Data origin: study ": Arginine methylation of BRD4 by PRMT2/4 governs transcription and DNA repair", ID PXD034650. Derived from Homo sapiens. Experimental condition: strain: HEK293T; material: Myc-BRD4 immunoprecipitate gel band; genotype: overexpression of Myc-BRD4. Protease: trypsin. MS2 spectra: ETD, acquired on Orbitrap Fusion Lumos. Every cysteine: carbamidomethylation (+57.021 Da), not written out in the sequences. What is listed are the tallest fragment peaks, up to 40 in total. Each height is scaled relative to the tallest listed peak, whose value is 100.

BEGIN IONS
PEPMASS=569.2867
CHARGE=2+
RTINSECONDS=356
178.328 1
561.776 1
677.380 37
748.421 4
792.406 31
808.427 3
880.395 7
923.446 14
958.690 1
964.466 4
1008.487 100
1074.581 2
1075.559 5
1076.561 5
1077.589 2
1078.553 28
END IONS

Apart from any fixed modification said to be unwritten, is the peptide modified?
Yes, oxidation on M5.

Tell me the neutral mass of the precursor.
Applying (m/z − 1.00728) × 2 yields 1136.559 Da.

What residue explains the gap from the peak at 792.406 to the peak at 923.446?
The residue mass of methionine (M) is 131.040, which matches the gap of 131.040.

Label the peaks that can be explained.
1008.49 [c9], 677.38 [z6], 792.41 [z7], 923.45 [z8], 880.40 [c8], 808.43 [y7]

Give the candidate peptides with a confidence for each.
TPMDM[Oxidation]GTIKK
Chance of being right: 99%

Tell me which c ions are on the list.
c8 and c9.